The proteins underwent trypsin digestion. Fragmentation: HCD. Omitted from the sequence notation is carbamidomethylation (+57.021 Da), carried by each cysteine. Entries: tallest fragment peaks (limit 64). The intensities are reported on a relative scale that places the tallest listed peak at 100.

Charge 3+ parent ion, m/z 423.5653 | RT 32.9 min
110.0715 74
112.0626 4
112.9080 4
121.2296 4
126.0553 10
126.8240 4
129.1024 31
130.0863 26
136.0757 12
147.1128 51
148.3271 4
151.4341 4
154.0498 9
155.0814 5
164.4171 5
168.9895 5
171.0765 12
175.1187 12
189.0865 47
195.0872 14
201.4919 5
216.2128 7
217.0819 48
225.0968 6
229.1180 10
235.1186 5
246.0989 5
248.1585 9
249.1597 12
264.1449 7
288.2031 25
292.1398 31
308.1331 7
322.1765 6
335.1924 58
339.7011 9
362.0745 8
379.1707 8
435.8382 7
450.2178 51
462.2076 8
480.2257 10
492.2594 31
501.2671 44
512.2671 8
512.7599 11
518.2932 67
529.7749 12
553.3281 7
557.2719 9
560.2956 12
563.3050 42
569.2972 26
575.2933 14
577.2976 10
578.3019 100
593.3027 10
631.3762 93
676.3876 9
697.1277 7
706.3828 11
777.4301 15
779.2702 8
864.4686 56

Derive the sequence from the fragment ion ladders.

The neutral mass is 1267.674 Da for the 3+ precursor at m/z 423.5653.

The y-ion series, read from the C-terminus, with a start of 19.018 (water plus a proton):
y1 147.1128: +128.0950 = K
y2 248.1585: +101.0457 = T
y3 335.1924: +87.0339 = S
y4 450.2178: +115.0254 = a gap consistent with D
y5 563.3050: +113.0872 = L/I
y6 676.3876: +113.0826 = L/I
y7 777.4301: +101.0425 = T
y8 864.4686: +87.0385 = S
MH+ minus the last y ion: 404.21 = residues not identified by this step

b ladder (N-terminus first), start = proton (1.007):
b ion 492.2594: +491.2521 = residues not identified by this step
b ion 593.3027: +101.0433 = T
b ion 706.3828: +113.0801 = L/I

Partial sequence: [404.21]STLL[115.0254]STK. Mass does not tell L from I, so L stands for either.

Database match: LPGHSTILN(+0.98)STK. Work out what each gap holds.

LPGH accounts for the 404.21 gap (calc. 404.217).
N(+0.98) accounts for the 115.0254 gap (calc. 115.027).
The peptide's calculated mass is 1267.677 Da.

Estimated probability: 0.99
Peaks accounted for: imm H 110.0715 | y1-H2O 129.1024 | y1-NH3 130.0863 | y1 147.1128 | int(PG) 155.0814 | int(ST-H2O) 171.0765 | int(ST) 189.0865 | int(GH) 195.0872 | int(HS) 225.0968 | int(LN(+0.98)) 229.1180 | y2 248.1585 | int(PGH) 292.1398 | y3 335.1924 | int(PGHS) 379.1707 | y4 450.2178 | b5 492.2594 | y9++ 501.2671 | y10++ 529.7749 | y5 563.3050 | y11-H2O++ 569.2972 | b6-H2O 575.2933 | y11++ 578.3019 | b6 593.3027 | y6 676.3876 | b7 706.3828 | y7 777.4301 | y8 864.4686